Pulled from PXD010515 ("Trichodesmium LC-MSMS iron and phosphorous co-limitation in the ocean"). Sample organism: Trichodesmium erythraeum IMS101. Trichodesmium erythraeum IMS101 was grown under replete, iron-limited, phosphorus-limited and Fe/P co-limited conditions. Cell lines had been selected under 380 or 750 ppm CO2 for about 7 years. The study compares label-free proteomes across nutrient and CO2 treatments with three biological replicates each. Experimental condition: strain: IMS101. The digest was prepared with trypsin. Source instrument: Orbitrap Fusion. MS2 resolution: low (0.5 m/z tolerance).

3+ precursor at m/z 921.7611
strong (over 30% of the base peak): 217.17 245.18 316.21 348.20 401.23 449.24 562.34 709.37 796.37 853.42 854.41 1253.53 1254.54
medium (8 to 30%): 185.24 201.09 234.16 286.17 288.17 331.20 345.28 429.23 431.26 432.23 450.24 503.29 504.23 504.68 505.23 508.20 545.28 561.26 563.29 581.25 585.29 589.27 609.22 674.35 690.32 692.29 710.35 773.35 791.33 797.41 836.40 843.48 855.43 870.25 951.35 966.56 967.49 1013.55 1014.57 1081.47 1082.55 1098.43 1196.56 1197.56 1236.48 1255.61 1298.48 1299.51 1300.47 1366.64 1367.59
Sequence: MIALC(cam)TTC(cam)M(ox)AEVIGDDLGSFITNSK [0.99]
Mods: carbamidomethylation on C5, carbamidomethylation on C8 and oxidation on M9 | Mass error: -0.7 ppm | Intensity explained: 75% | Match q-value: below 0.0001 | Protein match: Nitrogenase molybdenum-iron protein beta chain (nifK, O84930) | Location: 145-169 | Neutral mass: 2762.261 Da
Labelled peaks: 234.16 y(2), 348.20 y(3), 449.24 y(4), 562.34 y(5), 709.37 y(6), 796.37 y(7), 853.42 y(8), 966.56 y(9), 1081.47 y(10), 1196.56 y(11), 1253.53 y(12), 1366.64 y(13), 245.18 b(2), 316.21 b(3), 429.23 b(4), 589.27 b(5), 690.32 b(6), 791.33 b(7), 951.35 b(8), 1098.43 b(9), 1298.48 b(11), 331.20 y(3)-NH3, 431.26 y(4)-H2O, 432.23 y(4)-NH3, 545.28 y(5)-NH3, 836.40 y(8)-NH3, 773.35 b(7)-H2O, 217.17 a(2), 288.17 a(3), 401.23 a(4), 561.26 a(5), 450.24 y(4) isotope, 563.29 y(5) isotope, 797.41 y(7) isotope, 854.41 y(8) isotope, 967.49 y(9) isotope, 1197.56 y(11) isotope, 1254.54 y(12) isotope, 1299.51 b(11) isotope, 1367.59 y(13) isotope